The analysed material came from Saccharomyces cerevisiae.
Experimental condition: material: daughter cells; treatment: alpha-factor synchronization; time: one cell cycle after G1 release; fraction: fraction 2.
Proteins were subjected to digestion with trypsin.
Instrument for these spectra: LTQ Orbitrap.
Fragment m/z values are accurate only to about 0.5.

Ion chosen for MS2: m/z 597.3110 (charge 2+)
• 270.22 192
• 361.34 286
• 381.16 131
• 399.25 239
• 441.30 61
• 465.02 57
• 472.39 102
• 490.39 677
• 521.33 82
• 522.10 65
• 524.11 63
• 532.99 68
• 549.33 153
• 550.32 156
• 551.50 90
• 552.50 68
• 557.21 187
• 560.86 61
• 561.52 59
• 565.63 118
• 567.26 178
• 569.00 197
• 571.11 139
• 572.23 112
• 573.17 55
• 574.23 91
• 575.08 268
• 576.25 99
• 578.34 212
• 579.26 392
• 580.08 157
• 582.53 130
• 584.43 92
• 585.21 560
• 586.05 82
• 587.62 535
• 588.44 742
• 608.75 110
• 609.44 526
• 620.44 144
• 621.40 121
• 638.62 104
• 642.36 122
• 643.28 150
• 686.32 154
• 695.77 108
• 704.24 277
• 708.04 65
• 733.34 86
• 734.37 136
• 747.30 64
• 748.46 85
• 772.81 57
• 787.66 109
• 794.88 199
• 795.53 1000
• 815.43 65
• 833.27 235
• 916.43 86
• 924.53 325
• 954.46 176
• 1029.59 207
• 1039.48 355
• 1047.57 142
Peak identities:
y5 609.44
y6 +W 795.53
y7 +E 924.53
y8 +D 1039.48
y9²⁺ +P 569.00
b3 +GPD 270.22
b4 +E 399.25
b5 +W 585.21
b4-H2O 381.16
b5-H2O 567.26
precursor-H2O²⁺ 588.44
b5 13C 586.05
Matches:
1. GPDEWLETIK(+6.02) - 0.99
Modifications: a heavy SILAC label on K10; Formula: C48[13C]6H82N12O18; Theoretical neutral mass: 1192.6071 Da; Mass error: +0.3 ppm; Intensity explained: 37%; Bond coverage: 5 of 9; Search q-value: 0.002; Protein match: Serine/threonine-protein phosphatase PP1-1 (SIT4, P20604); Protein's organism: Saccharomyces cerevisiae; Precursor neutral mass: 1192.607 Da